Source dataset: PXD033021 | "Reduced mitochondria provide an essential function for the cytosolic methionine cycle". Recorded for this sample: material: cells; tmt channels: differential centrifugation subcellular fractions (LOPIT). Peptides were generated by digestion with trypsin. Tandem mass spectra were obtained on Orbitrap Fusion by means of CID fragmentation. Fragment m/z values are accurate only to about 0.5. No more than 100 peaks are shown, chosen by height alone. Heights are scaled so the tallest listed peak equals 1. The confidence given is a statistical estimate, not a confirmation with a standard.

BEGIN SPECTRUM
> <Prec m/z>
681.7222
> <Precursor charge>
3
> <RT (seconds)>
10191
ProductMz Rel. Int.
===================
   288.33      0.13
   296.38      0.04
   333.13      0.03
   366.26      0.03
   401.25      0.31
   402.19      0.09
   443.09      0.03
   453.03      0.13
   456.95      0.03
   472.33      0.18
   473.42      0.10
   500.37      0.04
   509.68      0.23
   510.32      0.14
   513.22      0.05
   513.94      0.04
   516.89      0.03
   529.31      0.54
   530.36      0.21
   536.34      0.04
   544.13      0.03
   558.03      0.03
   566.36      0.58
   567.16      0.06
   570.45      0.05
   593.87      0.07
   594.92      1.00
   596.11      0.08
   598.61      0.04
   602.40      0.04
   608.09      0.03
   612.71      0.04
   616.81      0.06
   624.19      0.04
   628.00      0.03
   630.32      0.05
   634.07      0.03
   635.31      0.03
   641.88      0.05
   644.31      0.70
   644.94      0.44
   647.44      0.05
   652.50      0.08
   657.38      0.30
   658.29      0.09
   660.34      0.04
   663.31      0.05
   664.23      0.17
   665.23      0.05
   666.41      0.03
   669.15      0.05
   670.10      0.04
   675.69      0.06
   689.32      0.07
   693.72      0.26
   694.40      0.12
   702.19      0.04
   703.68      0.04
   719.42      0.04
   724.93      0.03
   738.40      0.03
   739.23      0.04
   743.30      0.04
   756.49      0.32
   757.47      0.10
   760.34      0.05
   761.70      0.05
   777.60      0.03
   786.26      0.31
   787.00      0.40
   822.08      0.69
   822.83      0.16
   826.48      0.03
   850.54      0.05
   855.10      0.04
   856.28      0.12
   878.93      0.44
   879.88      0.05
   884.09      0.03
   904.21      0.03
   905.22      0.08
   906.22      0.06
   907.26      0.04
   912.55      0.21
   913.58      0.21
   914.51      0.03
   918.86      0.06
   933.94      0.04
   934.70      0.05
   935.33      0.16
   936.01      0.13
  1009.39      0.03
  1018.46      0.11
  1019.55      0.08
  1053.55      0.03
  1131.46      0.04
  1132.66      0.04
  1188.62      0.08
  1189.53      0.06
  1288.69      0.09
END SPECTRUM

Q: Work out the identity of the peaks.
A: 288.33 y2, 401.25 y3, 472.33 y4, 657.38 y6, 756.49 y7, 912.55 y9, 456.95 y9++, 689.32 b4, 1018.46 b7, 566.36 b8++, 1188.62 b9, 594.92 b9++, 644.31 b10++, 693.72 b11++, 786.26 b13++, 822.08 b14++, 878.93 b15++, 935.33 b16++, 529.31 y5 or b3, 402.19 y3 iso1, 658.29 y6 iso1, 757.47 y7 iso1, 1019.55 b7 iso1, 1189.53 b9 iso1

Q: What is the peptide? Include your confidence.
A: (tmt)-DALC(cam)TDLLGVVQGALLR
Assignment confidence: confident

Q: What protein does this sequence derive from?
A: Ufm1-specific protease 2 (PAPYR_4349, A0ABQ8USA4), residues 231 to 247.

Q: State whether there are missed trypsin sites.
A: Zero.

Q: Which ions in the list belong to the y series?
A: y2, y3, y4, y6, y7 and y9.

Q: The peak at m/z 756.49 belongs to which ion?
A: m/z 756.49 is labelled y7, which refers to the last 7 residues (VQGALLR), charge 1+.